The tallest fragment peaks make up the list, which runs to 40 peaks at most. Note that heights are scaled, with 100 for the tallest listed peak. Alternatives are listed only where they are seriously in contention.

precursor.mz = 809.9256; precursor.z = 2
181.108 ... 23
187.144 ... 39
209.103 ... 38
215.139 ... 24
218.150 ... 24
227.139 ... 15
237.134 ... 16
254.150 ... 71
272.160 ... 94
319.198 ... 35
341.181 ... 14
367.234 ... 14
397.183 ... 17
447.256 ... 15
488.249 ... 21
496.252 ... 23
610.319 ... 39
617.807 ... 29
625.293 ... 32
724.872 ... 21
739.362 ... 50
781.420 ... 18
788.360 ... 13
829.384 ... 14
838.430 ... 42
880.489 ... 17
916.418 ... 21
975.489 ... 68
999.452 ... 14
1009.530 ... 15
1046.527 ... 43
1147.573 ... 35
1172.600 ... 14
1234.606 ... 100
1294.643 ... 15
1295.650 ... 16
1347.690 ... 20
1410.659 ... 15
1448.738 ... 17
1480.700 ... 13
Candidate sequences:
- GITISTAHVEYQTAK (near certain, 99%)
Formula: C71H115N19O24
Precursor mass error: +0.3 ppm
Explained intensity: 82%
Cleavages seen: 12 of 14
Organism: Chlorobaculum tepidum
Neutral mass: 1617.837 Da
Fragment matches:
y(11) 1234.606
b(3) 272.160
b(3)-H2O 254.150
y(8) 975.489
y(6) 739.362
y(9) 1046.527
y(7) 838.430
y(5) 610.319
int(IT-CO) 187.144
int(AH) 209.103
y(10) 1147.573
y(3) 319.198
y(11)++ 617.807
int(IT) 215.139
y(2) 218.150
int(AH-CO) 181.108
y(13)++ 724.872
y(8)++ 488.249
y(12) 1347.690
b(8) 781.420
int(STAH) 397.183
b(9) 880.489
y(13) 1448.738
int(HV) 237.134
b(10) 1009.530
y(4) 447.256
b(11) 1172.600
b(4)-H2O 367.234

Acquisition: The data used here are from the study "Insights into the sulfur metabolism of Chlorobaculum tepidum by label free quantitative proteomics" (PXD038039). Taxon: Chlorobaculum tepidum TLS. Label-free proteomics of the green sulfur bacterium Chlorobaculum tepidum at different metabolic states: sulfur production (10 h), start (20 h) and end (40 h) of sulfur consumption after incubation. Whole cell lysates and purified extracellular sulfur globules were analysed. Conditions of this sample: material: whole cell lysate; time: 40 hours post incubation. The sample was digested using trypsin. Which fragmentation method? HCD.